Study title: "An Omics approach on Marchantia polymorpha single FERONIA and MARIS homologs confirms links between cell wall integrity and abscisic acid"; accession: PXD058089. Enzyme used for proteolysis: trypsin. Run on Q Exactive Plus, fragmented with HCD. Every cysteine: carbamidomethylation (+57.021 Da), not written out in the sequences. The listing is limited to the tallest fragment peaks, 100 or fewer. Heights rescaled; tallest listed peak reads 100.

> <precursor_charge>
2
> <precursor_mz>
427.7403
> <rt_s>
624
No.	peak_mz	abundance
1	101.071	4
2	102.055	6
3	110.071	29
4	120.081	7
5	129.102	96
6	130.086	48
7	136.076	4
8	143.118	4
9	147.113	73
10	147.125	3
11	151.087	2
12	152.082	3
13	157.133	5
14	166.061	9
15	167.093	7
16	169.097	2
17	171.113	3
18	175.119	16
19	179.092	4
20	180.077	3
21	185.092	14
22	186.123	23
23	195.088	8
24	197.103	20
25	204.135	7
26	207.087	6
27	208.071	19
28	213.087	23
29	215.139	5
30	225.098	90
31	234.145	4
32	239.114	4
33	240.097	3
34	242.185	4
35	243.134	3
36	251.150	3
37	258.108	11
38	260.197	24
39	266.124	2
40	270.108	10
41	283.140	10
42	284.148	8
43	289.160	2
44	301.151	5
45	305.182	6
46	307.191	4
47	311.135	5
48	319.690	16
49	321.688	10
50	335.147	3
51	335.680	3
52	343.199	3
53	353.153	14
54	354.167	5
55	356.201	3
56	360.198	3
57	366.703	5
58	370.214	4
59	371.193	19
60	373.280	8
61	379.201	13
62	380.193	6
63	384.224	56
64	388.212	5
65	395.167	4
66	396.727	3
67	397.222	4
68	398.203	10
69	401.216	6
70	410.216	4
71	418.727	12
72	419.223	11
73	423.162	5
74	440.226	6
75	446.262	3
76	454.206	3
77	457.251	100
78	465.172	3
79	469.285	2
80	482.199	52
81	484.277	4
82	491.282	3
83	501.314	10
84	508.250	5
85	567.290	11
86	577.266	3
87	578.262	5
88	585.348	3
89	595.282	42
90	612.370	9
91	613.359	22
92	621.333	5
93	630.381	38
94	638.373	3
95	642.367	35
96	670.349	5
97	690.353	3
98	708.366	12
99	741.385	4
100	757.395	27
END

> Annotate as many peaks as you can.
  147.113 y1+
  260.197 y2+
  373.280 y3+
  630.381 y5+
  384.224 y6++
  225.098 b2+
  353.153 b3+
  482.199 b4+
  595.282 b5+
  708.366 b6+
  129.102 y1-H2O+
  130.086 y1-NH3+
  242.185 y2-H2O+
  612.370 y5-H2O+
  613.359 y5-NH3+
  207.087 b2-H2O+
  335.147 b3-H2O+
  465.172 b4-NH3+
  577.266 b5-H2O+
  578.262 b5-NH3+
  690.353 b6-H2O+
  197.103 a2+
  454.206 a4+
  567.290 a5+
  419.223 prec-NH3++
  215.139 internal EI-CO
  240.097 internal QE-H2O
  243.134 internal EI
  258.108 internal QE
  266.124 internal HQ
  371.193 internal QEI
  395.167 internal HQE
  484.277 internal QEIL
  508.250 internal HQEI
  101.071 imm. Q
  102.055 imm. E
  110.071 imm. H

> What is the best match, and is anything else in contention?
SHQEILK [firm]

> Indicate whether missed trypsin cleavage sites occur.
Count: 0.

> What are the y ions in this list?
y1, y2, y3, y5 and y6.

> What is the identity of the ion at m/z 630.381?
m/z 630.381 corresponds to y5+, i.e. the last 5 residues (QEILK), charge 1+.